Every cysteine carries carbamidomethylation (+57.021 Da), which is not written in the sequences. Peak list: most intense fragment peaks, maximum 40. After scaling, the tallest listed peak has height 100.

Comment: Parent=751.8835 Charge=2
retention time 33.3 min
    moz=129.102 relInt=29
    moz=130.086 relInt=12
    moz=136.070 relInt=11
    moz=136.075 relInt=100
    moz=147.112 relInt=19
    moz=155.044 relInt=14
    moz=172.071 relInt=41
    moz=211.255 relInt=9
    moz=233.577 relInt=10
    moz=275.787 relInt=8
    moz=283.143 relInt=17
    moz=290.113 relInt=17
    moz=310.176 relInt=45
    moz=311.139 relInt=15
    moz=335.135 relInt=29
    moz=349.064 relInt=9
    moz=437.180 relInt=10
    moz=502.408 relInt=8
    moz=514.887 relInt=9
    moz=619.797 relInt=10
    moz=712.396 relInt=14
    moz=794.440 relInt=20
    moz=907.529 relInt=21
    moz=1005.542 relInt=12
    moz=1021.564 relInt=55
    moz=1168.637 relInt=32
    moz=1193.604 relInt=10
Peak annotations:
- 147.112: y1
- 310.176: y2
- 794.440: y6
- 907.529: y7
- 1021.564: y8
- 1168.637: y9
- 172.071: b2
- 335.135: b3
- 1193.604: b10
- 129.102: y1-H2O
- 130.086: y1-NH3
- 155.044: b2-NH3
- 283.143: int(YF-CO)
- 311.139: int(YF)
- 136.075: immonium Y
Top hit: GNYFNLNEKIYK [firm, 99%]
PTMs: none
Chemical formula: C70H103N17O20
Mass error: -2.7 ppm
Share of listed intensity explained: 78%
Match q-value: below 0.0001
Source protein: Uncharacterized protein (Fjoh_1662, A5FJB9)
Location: 73-84
Precursor neutral mass: 1501.752 Da
Residues the ladder does not order: G1-N2, N7-I10

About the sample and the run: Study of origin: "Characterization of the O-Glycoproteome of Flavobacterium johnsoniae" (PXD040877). Species of origin: Flavobacterium johnsoniae UW101. Recorded for this sample: strain: UW101; extract: SDS-PAGE gel bands, trypsin digest. The proteins underwent trypsin digestion. Run on Orbitrap Fusion Lumos.